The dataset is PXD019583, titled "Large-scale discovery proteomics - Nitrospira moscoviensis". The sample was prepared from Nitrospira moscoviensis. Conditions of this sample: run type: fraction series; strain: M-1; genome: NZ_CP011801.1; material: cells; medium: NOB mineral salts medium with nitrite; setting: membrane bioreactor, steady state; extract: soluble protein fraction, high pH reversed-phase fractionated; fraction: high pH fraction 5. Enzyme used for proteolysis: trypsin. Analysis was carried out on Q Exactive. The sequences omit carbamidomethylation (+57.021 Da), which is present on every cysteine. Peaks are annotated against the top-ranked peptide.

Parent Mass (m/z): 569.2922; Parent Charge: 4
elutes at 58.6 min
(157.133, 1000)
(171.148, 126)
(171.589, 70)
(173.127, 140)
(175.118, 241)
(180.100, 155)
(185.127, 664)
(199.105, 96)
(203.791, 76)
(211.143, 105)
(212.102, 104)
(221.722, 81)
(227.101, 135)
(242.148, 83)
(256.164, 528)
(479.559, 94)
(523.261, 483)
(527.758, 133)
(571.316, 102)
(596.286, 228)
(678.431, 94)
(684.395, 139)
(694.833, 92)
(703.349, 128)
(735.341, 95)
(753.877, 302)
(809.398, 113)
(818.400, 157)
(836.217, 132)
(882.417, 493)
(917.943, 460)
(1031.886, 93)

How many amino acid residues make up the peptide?
Number of residues: 22.

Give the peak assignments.
175.118 = y_1+ +R, 523.261 = y_5+, 735.341 = y_7+ +PD, 527.758 = y_9++ +RY, 596.286 = y_10++ +H, 703.349 = y_12++ +TL, 753.877 = y_13++ +T, 818.400 = y_14++ +E, 882.417 = y_16++ +GA, 917.943 = y_17++ +A, 185.127 = b_2+ +AL, 256.164 = b_3+ +A, 694.833 = y_12-NH3++, 809.398 = y_14-H2O++, 157.133 = a_2+, 242.148 = internal LAG

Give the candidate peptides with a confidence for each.
1. ALAALAGAETTLHRYPDGGAYR: 99%

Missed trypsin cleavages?
1 skipped, after R14.

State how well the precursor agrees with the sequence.
The theoretical m/z is 569.2961, which gives an error of -6.8 ppm.

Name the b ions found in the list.
b2 and b3.